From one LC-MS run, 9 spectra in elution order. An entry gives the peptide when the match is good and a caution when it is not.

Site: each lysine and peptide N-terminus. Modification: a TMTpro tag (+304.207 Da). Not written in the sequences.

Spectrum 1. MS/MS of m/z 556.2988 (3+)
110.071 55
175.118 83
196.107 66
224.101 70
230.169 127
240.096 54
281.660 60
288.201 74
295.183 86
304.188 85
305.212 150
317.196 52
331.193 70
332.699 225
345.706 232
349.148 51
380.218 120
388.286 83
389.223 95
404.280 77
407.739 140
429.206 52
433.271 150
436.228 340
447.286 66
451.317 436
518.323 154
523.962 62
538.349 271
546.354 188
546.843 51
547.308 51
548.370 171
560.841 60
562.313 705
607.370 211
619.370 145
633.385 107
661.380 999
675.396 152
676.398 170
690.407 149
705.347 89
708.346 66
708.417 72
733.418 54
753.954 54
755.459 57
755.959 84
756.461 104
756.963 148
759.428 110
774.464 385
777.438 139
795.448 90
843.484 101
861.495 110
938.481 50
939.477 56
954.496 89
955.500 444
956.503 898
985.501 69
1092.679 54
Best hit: QEVISTS[Phospho]SK (confidence 95%)
PTMs: phosphorylation on S7
Intensity explained: 40%
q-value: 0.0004
Order not shown by the fragments: none
Annotation: y3-H3PO4²⁺ (304.188) | cleaved tag (305.212) | b1 (433.271) | y1 (451.317) | y2 (538.349) | b2 (562.313) | y3-H3PO4 (607.370) | a3 (633.385) | b3 (661.380) | y3 (705.347) | y4-H3PO4 (708.417) | b4-H2O (756.461) | b4 (774.464) | y5-H3PO4 (795.448) | b5-H2O (843.484) | b5 (861.495)

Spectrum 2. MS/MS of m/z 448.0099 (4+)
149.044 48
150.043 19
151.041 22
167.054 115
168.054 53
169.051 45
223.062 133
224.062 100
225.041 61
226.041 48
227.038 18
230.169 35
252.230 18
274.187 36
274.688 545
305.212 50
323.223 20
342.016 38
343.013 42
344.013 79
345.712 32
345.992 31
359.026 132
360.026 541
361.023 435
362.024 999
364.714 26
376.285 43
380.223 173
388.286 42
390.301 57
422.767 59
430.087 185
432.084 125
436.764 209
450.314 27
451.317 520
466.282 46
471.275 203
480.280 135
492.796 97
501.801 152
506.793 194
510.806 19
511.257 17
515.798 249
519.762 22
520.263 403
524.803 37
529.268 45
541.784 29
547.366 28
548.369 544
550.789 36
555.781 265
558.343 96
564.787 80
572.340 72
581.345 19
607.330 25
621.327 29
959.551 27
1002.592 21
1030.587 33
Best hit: RTQS[Phospho]LSALPK (confidence 95%)
PTMs: phosphorylation on S4
Intensity explained: 42%
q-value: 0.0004
Order not shown by the fragments: R1-Q3, S4-S6
Annotation: y2²⁺ (274.688) | cleaved tag (305.212) | b3²⁺ (345.712) | b4-H3PO4²⁺ (380.223) | b5-H3PO4²⁺ (436.764) | y1 (451.317) | b6-H3PO4²⁺ (480.280) | b7-H3PO4²⁺ (515.798) | b6-H2O²⁺ (520.263) | b6²⁺ (529.268) | y2 (548.369) | b7-H2O²⁺ (555.781) | b7²⁺ (564.787) | b8-H3PO4²⁺ (572.340) | b8²⁺ (621.327) | b6-H3PO4 (959.551) | b7-H3PO4 (1030.587)

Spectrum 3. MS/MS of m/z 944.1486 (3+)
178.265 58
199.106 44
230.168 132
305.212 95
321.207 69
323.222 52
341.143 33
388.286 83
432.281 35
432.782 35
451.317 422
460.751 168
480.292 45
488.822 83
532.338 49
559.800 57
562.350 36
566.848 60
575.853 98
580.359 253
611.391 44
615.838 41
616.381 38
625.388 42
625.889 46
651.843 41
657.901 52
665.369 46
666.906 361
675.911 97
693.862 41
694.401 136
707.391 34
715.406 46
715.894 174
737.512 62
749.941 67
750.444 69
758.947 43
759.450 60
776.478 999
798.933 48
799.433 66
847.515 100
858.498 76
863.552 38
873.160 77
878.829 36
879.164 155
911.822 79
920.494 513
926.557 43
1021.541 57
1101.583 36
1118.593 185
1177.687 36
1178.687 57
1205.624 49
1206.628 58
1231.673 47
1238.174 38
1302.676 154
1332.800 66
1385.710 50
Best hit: KGS[Phospho]LSSVT[Phospho]PSPTPENEK (confidence 90%); alternatively KGS[Phospho]LSS[Phospho]VTPSPTPENEK (confidence 5%)
PTMs: phosphorylation on S3 and phosphorylation on T8
Intensity explained: 48%
Order not shown by the fragments: G2-T8, P13-E14
Annotation (best match): internal PT (199.106) | cleaved tag (305.212) | internal PEN (341.143) | b3-H3PO4²⁺ (432.281) | b3-H3PO4²⁺ iso1 (432.782) | y1 (451.317) | y5²⁺ (460.751) | b4-H3PO4²⁺ (488.822) | b5-H3PO4²⁺ (532.338) | y7²⁺ (559.800) | y2-H2O (562.350) | b6-H3PO4²⁺ (575.853) | y2 (580.359) | b6-H2O²⁺ (615.838) | b7-H3PO4²⁺ (625.388) | b7-H3PO4²⁺ iso1 (625.889) | y9²⁺ (651.843) | b7-H2O²⁺ (665.369) | y3 (694.401) | b8-H3PO4²⁺ (715.894) | b1 (737.512) | b3-H3PO4 (863.552) | y5 (920.494) | y6 (1021.541) | y7 (1118.593) | y8 (1205.624) | y8 iso1 (1206.628) | y9 (1302.676) | y10-H3PO4 (1385.710)

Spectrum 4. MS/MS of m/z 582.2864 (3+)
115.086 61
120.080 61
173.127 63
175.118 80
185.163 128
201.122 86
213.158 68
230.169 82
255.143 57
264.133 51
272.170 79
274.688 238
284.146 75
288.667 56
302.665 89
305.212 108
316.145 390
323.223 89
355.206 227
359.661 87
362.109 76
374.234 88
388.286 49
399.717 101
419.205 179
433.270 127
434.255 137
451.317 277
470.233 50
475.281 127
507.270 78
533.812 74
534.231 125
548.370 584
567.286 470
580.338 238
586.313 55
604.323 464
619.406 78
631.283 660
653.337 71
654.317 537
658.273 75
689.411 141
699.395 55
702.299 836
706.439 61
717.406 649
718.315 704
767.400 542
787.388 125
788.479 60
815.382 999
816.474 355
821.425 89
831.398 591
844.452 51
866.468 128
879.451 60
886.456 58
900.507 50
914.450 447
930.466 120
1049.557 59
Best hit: S[Phospho]TELVLSPDM[Oxidation]PR (confidence 70%); alternatively ST[Phospho]ELVLSPDM[Oxidation]PR (confidence 25%)
Annotation (best match): internal LS-CO (173.127) | y1 (175.118) | internal LV-CO (185.163) | internal LS (201.122) | internal LV (213.158) | y2-NH3 (255.143) | y2 (272.170) | y5-CH4SO²⁺ (284.146) | cleaved tag (305.212) | y5²⁺ (316.145) | y3-CH4SO (355.206) | y6²⁺ (359.661) | y3 (419.205) | y4-CH4SO (470.233) | b2-H3PO4 (475.281) | y4 (534.231) | y5-CH4SO (567.286) | b3-H3PO4 (604.323) | y5 (631.283) | y6-CH4SO (654.317) | b3 (702.299) | b4-H3PO4 (717.406) | y6 (718.315) | y7-CH4SO (767.400) | a4 (787.388) | b4 (815.382) | b5-H3PO4 (816.474) | y7 (831.398) | y8-CH4SO (866.468) | a5 (886.456) | b5 (914.450) | y8 (930.466)

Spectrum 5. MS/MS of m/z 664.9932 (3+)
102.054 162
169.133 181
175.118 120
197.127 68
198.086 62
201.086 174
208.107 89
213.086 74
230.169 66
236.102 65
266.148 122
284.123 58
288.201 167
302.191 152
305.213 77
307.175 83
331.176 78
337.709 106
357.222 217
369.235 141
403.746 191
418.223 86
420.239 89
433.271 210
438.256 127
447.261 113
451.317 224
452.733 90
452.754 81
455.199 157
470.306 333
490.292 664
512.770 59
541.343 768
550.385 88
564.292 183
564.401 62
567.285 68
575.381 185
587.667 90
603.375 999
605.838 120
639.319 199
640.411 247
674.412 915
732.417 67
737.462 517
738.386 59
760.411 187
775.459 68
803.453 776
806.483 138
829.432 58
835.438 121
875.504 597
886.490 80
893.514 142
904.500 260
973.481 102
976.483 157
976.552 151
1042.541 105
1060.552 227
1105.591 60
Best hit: QGLAETSS[Phospho]PVAIS[Phospho]LR (confidence 95%)
PTMs: phosphorylation on S8 and phosphorylation on S13
Intensity explained: 66%
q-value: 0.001
Order not shown by the fragments: S7-S8, A11-I12
Annotation: imm E (102.054) | internal PV-CO (169.133) | y1 (175.118) | internal PV (197.127) | internal AE (201.086) | y2 (288.201) | cleaved tag (305.213) | y3-H3PO4 (357.222) | y7-H3PO4²⁺ (369.235) | y7²⁺ (418.223) | b1 (433.271) | y8-H3PO4²⁺ (452.733) | y3 (455.199) | y4-H3PO4 (470.306) | b2 (490.292) | y5-H3PO4 (541.343) | a3 (575.381) | b3 (603.375) | y5 (639.319) | y6-H3PO4 (640.411) | b4 (674.412) | y7-H3PO4 (737.462) | y6 (738.386) | a5 (775.459) | b5 (803.453) | y7 (835.438) | b6-H2O (886.490) | b6 (904.500) | b8-H3PO4 (1060.552)

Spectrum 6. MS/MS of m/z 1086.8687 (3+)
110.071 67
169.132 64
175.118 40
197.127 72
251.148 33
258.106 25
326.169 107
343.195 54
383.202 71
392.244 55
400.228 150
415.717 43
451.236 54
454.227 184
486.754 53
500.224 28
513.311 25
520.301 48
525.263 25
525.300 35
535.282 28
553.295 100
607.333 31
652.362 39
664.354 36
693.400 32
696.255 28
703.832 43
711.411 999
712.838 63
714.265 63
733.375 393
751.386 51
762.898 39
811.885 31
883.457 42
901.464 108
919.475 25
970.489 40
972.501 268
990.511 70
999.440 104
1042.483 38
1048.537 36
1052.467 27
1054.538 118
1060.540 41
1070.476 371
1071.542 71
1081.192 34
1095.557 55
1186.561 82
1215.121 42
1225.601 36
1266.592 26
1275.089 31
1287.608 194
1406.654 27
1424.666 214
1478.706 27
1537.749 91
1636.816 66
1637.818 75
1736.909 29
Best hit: SQSGS[Phospho]PAAPVEQVVIHTDTSGDPTLPQR (confidence 95%)
PTMs: phosphorylation on S5
Intensity explained: 83%
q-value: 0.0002
Order not shown by the fragments: S5-A7, P9-V10, E11-V13, G21-D22, P23-T24
Annotation: imm H (110.071) | internal PV-CO (169.132) | y1 (175.118) | internal PV (197.127) | internal IH (251.148) | internal EQ (258.106) | internal PVE (326.169) | y3-NH3 (383.202) | b1 (392.244) | y3 (400.228) | internal PVEQ (454.227) | y4 (513.311) | b2 (520.301) | internal PVEQV (553.295) | b3 (607.333) | internal PVEQVV (652.362) | b4 (664.354) | y6-H2O (693.400) | y13-H2O²⁺ (703.832) | y6 (711.411) | y13²⁺ (712.838) | b5-H3PO4 (733.375) | y8 (883.457) | b7-H3PO4 (901.464) | y9 (970.489) | b8-H3PO4 (972.501) | b7 (999.440) | a8 (1042.483) | b8-H2O (1052.467) | b8 (1070.476) | y10 (1071.542) | p-NH3³⁺ (1081.192) | y11 (1186.561) | b22-H3PO4²⁺ (1225.601) | b10 (1266.592) | y12 (1287.608) | y13-H2O (1406.654) | y13 (1424.666) | b26²⁺ (1478.706) | y14 (1537.749) | y15 (1636.816) | y15 iso1 (1637.818)

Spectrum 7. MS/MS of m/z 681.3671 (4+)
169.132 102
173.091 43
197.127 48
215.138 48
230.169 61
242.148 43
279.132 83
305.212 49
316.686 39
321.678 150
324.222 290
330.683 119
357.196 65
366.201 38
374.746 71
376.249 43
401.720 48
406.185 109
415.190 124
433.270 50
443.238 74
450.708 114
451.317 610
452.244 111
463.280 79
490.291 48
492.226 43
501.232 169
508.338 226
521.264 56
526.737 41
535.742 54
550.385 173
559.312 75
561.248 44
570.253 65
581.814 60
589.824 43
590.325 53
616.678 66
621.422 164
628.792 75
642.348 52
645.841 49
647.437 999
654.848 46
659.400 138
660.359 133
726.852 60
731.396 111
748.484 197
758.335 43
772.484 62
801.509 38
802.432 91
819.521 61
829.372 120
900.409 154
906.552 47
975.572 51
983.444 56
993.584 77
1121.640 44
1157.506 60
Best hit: ANS[Phospho]TAATSSVLTIQSSATPVK (confidence 95%)
PTMs: phosphorylation on S3
Intensity explained: 58%
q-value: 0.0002
Order not shown by the fragments: S3-T4, T7-I13
Annotation: internal PV-CO (169.132) | internal TA (173.091) | internal PV (197.127) | internal LT (215.138) | internal IQ (242.148) | cleaved tag (305.212) | y3²⁺ (324.222) | y4²⁺ (374.746) | b1 (376.249) | y1 (451.317) | b2 (490.291) | y2 (550.385) | b3-H3PO4 (559.312) | y3 (647.437) | b4-H3PO4 (660.359) | b5-H3PO4 (731.396) | y4 (748.484) | b4 (758.335) | y5-H2O (801.509) | b6-H3PO4 (802.432) | y5 (819.521) | b5 (829.372) | b6 (900.409) | y6 (906.552) | y7-H2O (975.572) | b7-H2O (983.444) | y7 (993.584) | y8 (1121.640) | b9-H2O (1157.506)

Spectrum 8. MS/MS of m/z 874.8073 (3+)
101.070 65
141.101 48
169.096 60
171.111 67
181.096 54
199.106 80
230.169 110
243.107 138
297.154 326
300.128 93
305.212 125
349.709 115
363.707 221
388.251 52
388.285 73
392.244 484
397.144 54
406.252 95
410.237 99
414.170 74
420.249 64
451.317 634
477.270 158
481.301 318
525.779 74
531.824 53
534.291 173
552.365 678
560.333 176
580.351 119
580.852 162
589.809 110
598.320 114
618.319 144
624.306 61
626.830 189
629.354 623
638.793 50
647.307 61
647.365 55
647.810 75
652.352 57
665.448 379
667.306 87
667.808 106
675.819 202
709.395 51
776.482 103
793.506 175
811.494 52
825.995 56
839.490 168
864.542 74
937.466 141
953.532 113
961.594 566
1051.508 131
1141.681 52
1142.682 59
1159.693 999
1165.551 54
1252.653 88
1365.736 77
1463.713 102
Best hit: SPAS[Phospho]PLNNQGIPTPAQLTK (confidence 95%)
PTMs: phosphorylation on S4
Intensity explained: 76%
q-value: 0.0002
Order not shown by the fragments: P2-A3, S4-L6, Q9-I11
Annotation: imm Q (101.070) | internal PA-CO (141.101) | internal PA (169.096) | internal GI (171.111) | internal PT-H2O (181.096) | internal PT (199.106) | internal NQ (243.107) | internal PAQ (297.154) | internal NQG (300.128) | cleaved tag (305.212) | y4-H2O²⁺ (388.251) | b1 (392.244) | internal PAQL (410.237) | internal NNQG (414.170) | y1 (451.317) | y6²⁺ (481.301) | y7²⁺ (531.824) | y2 (552.365) | b3 (560.333) | y8²⁺ (580.351) | y8²⁺ iso1 (580.852) | internal PLNNQG (624.306) | b4-H3PO4 (629.354) | y3 (665.448) | y4-NH3 (776.482) | y4 (793.506) | b6-H3PO4 (839.490) | y5 (864.542) | b6 (937.466) | b7-H3PO4 (953.532) | y6 (961.594) | b7 (1051.508) | y8-H2O (1141.681) | y8-H2O iso1 (1142.682) | y8 (1159.693) | b8 (1165.551) | b10-H3PO4 (1252.653) | b11-H3PO4 (1365.736) | b11 (1463.713)

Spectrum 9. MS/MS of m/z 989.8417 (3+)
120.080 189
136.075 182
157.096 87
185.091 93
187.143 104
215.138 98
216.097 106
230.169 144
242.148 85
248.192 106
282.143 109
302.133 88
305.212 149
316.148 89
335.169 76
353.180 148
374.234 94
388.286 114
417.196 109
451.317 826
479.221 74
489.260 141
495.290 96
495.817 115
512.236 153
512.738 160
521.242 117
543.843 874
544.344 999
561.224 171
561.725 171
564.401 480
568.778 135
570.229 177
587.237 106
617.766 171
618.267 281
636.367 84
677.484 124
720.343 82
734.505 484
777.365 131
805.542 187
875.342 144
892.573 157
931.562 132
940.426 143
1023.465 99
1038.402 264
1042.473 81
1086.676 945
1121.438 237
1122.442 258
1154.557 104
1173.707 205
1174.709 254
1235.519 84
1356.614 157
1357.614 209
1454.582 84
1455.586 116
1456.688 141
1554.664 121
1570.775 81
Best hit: S[Phospho]DSSGGYTLSDVIQSPPSAGLLK (confidence 90%)
PTMs: phosphorylation on S1
Intensity explained: 73%
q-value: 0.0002
Order not shown by the fragments: S1-D2, S3-G6, T8-D11, V12-Q14
Annotation: imm Y (136.075) | internal SP-CO (157.096) | internal SP (185.091) | internal TL-CO (187.143) | internal TL (215.138) | internal QS (216.097) | internal IQ (242.148) | internal SPP (282.143) | internal SDV (302.133) | cleaved tag (305.212) | internal LSD (316.148) | internal PPSA (353.180) | internal TLSD (417.196) | y1 (451.317) | b2-H3PO4 (489.260) | y8²⁺ (543.843) | y8²⁺ iso1 (544.344) | y2 (564.401) | b2 (587.237) | y3 (677.484) | b5-H3PO4 (720.343) | y4 (734.505) | b6-H3PO4 (777.365) | y5 (805.542) | b6 (875.342) | y6 (892.573) | b7-H3PO4 (940.426) | b7 (1038.402) | y8 (1086.676) | b8-H2O (1121.438) | b8-H2O iso1 (1122.442) | b9-H3PO4 (1154.557) | y9 (1173.707) | y9 iso1 (1174.709) | b11-H3PO4 (1356.614) | b11-H3PO4 iso1 (1357.614) | b11 (1454.582) | b11 iso1 (1455.586)

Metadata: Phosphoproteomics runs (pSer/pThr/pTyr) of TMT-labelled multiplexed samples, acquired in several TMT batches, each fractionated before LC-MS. Proteolytic enzyme: trypsin. Fragmentation type: HCD.